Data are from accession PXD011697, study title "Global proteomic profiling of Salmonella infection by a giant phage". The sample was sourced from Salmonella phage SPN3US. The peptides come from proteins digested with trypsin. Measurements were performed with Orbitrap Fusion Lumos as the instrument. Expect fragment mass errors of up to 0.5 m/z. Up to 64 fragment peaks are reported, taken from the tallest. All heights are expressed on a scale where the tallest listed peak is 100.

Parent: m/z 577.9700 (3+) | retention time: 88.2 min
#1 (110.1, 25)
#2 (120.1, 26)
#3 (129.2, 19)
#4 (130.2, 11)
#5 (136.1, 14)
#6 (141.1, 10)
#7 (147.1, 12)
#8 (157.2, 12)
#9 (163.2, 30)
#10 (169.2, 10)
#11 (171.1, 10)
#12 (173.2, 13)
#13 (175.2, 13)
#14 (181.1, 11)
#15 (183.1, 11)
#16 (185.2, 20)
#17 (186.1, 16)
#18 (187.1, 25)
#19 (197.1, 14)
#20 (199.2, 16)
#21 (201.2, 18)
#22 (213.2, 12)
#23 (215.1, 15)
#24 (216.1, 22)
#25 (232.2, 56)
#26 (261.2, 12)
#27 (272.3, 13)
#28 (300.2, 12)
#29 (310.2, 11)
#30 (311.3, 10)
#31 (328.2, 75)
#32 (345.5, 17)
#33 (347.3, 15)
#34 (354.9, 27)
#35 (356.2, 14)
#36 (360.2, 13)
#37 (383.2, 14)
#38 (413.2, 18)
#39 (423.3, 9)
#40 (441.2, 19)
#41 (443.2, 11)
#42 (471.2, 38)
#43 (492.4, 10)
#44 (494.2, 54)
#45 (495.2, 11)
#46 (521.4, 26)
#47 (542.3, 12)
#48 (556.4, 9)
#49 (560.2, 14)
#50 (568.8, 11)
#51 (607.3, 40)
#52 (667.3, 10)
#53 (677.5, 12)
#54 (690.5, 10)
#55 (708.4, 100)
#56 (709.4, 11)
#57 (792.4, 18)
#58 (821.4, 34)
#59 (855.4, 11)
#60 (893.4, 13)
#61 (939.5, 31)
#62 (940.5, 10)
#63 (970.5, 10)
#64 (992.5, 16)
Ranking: {"(ac)-LGDLPTSGQITLFDGR": "80%"}
Observed mass: 1730.888 Da
Peak labels: Imm-F = 120.1 | y1 = 175.2 | a2 = 185.2 | b2 = 213.2 | y2-NH3 = 215.1 | y2 = 232.2 | a3 = 300.2 | b3-H2O = 310.2 | b3 = 328.2 | y3 = 347.3 | b8-H2O(2+) = 383.2 | a4 = 413.2 | b4 = 441.2 | y4 = 494.2 | y4 isotope = 495.2 | y5 = 607.3 | y6 = 708.4 | y6 isotope = 709.4 | y7 = 821.4 | b9-H2O = 893.4